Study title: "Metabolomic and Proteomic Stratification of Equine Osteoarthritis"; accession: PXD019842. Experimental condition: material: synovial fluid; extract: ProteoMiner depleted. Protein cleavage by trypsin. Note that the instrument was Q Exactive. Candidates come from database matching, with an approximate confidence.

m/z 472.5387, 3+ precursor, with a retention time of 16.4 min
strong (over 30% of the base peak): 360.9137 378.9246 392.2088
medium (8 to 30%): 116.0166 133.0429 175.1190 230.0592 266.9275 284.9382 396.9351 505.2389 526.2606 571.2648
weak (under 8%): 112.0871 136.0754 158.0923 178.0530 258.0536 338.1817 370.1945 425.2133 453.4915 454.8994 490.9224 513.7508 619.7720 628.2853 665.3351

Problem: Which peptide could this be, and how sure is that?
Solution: {"C[Carbamidomethyl]NDQDTRTSYR": 0.99}

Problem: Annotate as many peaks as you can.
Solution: y1+ 175.1190, y2+ 338.1817, y3+ 425.2133, y4+ 526.2606, y6++ 392.2088, y8++ 513.7508, y9++ 571.2648, y10++ 628.2853, y1-NH3+ 158.0923, y5-NH3+ 665.3351, y8-NH3++ 505.2389, y10-NH3++ 619.7720, b2-NH3+ 258.0536, a1+ 133.0429, imm(R-NH3) 112.0871, imm(Y) 136.0754